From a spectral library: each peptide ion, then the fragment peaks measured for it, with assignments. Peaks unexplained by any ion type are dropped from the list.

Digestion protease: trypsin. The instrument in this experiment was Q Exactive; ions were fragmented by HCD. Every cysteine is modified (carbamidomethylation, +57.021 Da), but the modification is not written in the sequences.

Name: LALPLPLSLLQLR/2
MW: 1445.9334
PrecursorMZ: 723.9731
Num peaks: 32
101.071 1 immonium Q
157.134 10 a2
175.119 3 y1
183.149 40 LP-28 internal
185.129 43 b2
211.144 40 LP internal
282.182 4 ALP internal
288.202 2 y2
298.176 2 PLS internal
298.212 9 b3
308.196 2 PLP internal
324.228 9 LPL internal
367.271 4 a4
395.265 14 b4
416.261 3 y3
421.280 2 LPLP internal
461.298 3 y8-18^2+
470.303 62 y8^2+
480.356 4 a5
508.353 3 b5
524.344 1 PLSLL internal
526.845 5 y9^2+
529.345 5 y4
575.372 13 y10^2+
631.913 12 y11^2+
642.430 4 y5
729.462 16 y6
842.547 5 y7
922.575 1 y8-17
939.598 100 y8
1052.681 8 y9
1149.735 67 y10
Posterior probability: 99%

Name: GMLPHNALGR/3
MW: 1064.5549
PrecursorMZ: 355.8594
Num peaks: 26
86.097 100 immonium L/I
104.053 2 immonium M
110.072 18 immonium H
112.088 2 immonium R-17
158.093 3 y1-17
161.074 34 a2
175.119 5 y1
183.149 11 LP-28 internal
189.069 16 b2
207.125 6 PH-28 internal
211.144 6 LP internal
232.140 4 y2
235.119 20 PH internal
252.109 4 HN internal
325.672 4 y6-17^2+
334.185 72 y6^2+
345.223 5 y3
349.162 1 PHN internal
374.200 3 y7-17^2+
382.712 60 y7^2+
416.262 11 y4
439.255 8 y8^2+
513.283 3 y5-17
530.305 37 y5
667.363 16 y6
764.418 3 y7
Posterior probability: 99%

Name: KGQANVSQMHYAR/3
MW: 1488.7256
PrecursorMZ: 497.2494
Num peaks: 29
104.053 24 immonium M
110.072 49 immonium H
136.076 24 immonium Y
158.092 12 y1-17
175.119 48 y1
186.087 44 GQ internal
186.124 24 b2
246.156 21 y2
273.643 51 y4^2+
339.162 18 y5^2+
409.219 72 y3
446.706 27 y7^2+
482.235 31 b5-17
491.244 19 prec-18^3+
491.574 80 prec-17^3+
546.278 100 y4
553.260 12 y9^2+
588.783 28 y10^2+
598.334 24 b6
643.806 14 y11-18^2+
644.303 16 y11-17^2+
672.807 11 y12-17^2+
677.318 62 y5
681.322 35 y12^2+
685.356 13 b7
805.377 28 y6
813.424 18 b8
892.409 54 y7
944.465 18 b9
Posterior probability: 99%

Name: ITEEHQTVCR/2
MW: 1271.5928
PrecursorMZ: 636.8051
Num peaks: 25
101.071 17 immonium Q
110.072 19 immonium H
175.119 35 y1
187.144 24 a2
197.129 17 b2-18
215.139 22 b2
326.171 20 b3-18
335.149 17 y2
400.696 47 y6^2+
434.220 11 y3
456.211 16 y7-18^2+
465.218 24 y7^2+
520.734 26 y8-18^2+
529.738 42 y8^2+
535.268 35 y4
571.255 13 y9-18^2+
580.263 100 y9^2+
582.287 18 a5
610.283 16 b5
627.794 54 prec-18^2+
663.324 68 y5
800.382 52 y6
929.425 28 y7
1058.479 32 y8
1159.506 9 y9
Posterior probability: 99%

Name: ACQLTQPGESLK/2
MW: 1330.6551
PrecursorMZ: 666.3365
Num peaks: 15
101.072 50 immonium Q
129.102 21 y1-18
147.113 14 y1
204.080 16 a2
232.075 51 b2
347.229 13 y3
360.133 39 b3
473.217 12 b4
541.798 13 y10-18^2+
630.347 100 y6
741.380 17 y7-17
859.453 57 y8
972.537 34 y9
1083.570 19 y10-17
1100.597 28 y10
Posterior probability: 99%

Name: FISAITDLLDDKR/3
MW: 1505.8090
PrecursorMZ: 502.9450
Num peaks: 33
120.081 96 immonium F
131.082 9 SA-28 internal
157.134 6 AI-28 internal
159.077 12 SA internal
175.119 16 y1
185.129 4 AI internal
187.144 3 IT-28 internal
197.129 4 IT-18 internal
201.124 7 IS internal
215.139 6 IT internal
229.118 6 DL internal
233.165 100 a2
254.149 5 ISA-18 internal
261.161 16 b2
272.159 12 ISA internal
303.214 33 y2
330.165 5 ITD internal
373.208 6 SAIT internal
380.223 3 y6^2+
418.244 7 y3
437.736 4 y7^2+
488.259 20 y8^2+
533.268 17 y4
544.801 21 y9^2+
580.320 7 y10^2+
614.832 4 y11-18^2+
623.836 49 y11^2+
646.352 23 y5
680.381 4 y12^2+
759.436 18 y6
874.462 22 y7
975.511 46 y8
1088.593 6 y9
Posterior probability: 99%